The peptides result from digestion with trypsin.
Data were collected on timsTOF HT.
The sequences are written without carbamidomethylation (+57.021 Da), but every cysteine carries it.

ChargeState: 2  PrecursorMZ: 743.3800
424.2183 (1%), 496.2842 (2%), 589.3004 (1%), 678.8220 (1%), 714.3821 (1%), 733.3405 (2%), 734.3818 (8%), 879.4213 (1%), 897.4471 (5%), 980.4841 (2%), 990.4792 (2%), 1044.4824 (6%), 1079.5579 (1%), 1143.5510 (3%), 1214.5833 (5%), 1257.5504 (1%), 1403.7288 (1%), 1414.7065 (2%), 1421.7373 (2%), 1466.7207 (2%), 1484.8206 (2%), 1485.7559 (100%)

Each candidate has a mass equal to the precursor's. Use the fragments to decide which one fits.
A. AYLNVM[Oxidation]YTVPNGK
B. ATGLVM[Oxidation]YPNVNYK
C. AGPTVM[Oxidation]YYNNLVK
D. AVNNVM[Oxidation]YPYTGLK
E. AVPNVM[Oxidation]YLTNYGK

Candidate B, ATGLVM[Oxidation]YPNVNYK.

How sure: very high
Identified fragments: 424.2183 y3, 734.3818 y6, 897.4471 y7, 1044.4824 y8, 1143.5510 y9, 1414.7065 y12, 589.3004 b6, 980.4841 y8-CH4SO, 1079.5579 y9-CH4SO